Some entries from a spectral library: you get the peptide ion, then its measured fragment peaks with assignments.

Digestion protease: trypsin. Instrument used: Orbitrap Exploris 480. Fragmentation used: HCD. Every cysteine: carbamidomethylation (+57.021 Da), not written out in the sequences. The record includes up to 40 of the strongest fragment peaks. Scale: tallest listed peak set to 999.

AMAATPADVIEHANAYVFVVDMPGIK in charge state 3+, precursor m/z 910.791
120.081 : 431 (imm F)
127.087 : 774 (internal PG-CO)
136.076 : 353 (imm Y)
155.081 : 234 (internal PG)
173.092 : 269 (internal AT)
175.090 : 999 (a2)
203.085 : 809 (b2)
226.119 : 280 (internal AAT-H2O)
244.129 : 211 (internal AAT)
244.165 : 434
274.122 : 933 (b3)
297.156 : 215
327.166 : 221
331.198 : 659
346.176 : 232
414.271 : 964 (y4)
418.231 : 505
428.197 : 205 (b5-H2O)
484.216 : 263
493.244 : 263
502.230 : 272
545.311 : 405 (y5)
565.298 : 428
580.279 : 211
631.289 : 482
649.298 : 956
660.339 : 316 (y6)
667.308 : 873
712.370 : 370
759.410 : 336 (y7)
858.474 : 235 (y8)
874.442 : 380
892.460 : 811
1005.545 : 432 (y9)
1104.624 : 283
1143.087 : 941 (y21 2+)
1193.609 : 272 (y22 2+)
1452.744 : 286 (y13)
1523.791 : 236 (y14)
1660.837 : 214
Reliability: almost certain

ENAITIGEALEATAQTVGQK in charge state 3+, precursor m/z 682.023
120.080 : 305
145.097 : 184 (internal AT-CO)
147.112 : 199 (y1)
173.092 : 189 (internal AT)
187.071 : 253 (internal GE)
187.143 : 277 (internal IT-CO)
201.087 : 145 (internal EA)
215.139 : 189 (internal IT)
226.082 : 364 (b2-H2O)
243.134 : 259 (internal LE)
244.093 : 343 (b2)
258.109 : 354 (internal GEA)
269.125 : 163
297.119 : 465 (b3-H2O)
315.130 : 608 (b3)
332.192 : 827 (y3)
371.191 : 170 (internal IGEA)
382.208 : 223
401.202 : 150 (internal TIGE)
410.203 : 253 (b4-H2O)
431.261 : 299 (y4)
493.240 : 303
511.250 : 517 (b5-H2O)
528.286 : 143
532.307 : 503 (y5)
606.325 : 168
624.334 : 219 (b6-H2O)
642.350 : 260 (b6)
643.342 : 220 (y6-NH3)
660.369 : 431 (y6)
731.403 : 742 (y7)
828.402 : 141 (b8)
832.449 : 999 (y8)
881.435 : 218 (b9-H2O)
886.472 : 147
899.445 : 318 (b9)
903.487 : 936 (y9)
1014.518 : 289 (y10-H2O)
1032.529 : 752 (y10)
1145.613 : 156 (y11)
Reliability: almost certain